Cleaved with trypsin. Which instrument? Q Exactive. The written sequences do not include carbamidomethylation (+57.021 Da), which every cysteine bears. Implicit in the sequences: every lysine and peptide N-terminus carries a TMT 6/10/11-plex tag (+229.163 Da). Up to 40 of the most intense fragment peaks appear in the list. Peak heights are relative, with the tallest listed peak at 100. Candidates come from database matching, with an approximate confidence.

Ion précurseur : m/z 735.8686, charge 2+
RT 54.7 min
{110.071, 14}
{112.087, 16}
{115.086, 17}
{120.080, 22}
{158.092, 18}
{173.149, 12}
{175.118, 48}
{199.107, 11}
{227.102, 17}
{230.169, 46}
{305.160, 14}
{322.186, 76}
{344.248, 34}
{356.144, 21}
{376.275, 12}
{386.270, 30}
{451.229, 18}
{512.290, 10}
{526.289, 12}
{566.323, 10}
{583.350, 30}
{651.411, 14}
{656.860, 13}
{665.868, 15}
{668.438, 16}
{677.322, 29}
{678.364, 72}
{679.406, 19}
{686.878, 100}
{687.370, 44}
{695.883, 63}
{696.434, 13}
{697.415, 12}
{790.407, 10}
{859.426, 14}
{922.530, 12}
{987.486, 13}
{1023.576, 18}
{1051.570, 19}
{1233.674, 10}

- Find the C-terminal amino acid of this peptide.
  It is arginine (R).

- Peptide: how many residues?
  Length: 9 residues.

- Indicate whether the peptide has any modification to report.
  Yes, this peptide has phosphorylation on S3.

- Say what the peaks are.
  y1 = 175.118 | y2 = 322.186 | y3 = 451.229 | y5 = 677.322 | y6 = 790.407 | b1 = 386.270 | y1-NH3 = 158.092 | y2-NH3 = 305.160 | y7-H3PO4 = 859.426 | y8-H3PO4 = 987.486 | b3-H3PO4 = 583.350 | b4-H3PO4 = 696.434 | b6-H3PO4 = 922.530 | b7-H3PO4 = 1051.570 | b7-H3PO4++ = 526.289 | precursor-H3PO4++ = 686.878 | PE-CO internal = 199.107 | PE internal = 227.102 | PEE internal = 356.144 | imm. R-NH3 = 112.087 | imm. F = 120.080 | tag ion = 230.169

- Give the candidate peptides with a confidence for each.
  RQS(+79.97)IPEEFR 0.99

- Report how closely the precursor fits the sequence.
  Error -0.3 ppm vs. calculated m/z 735.8688.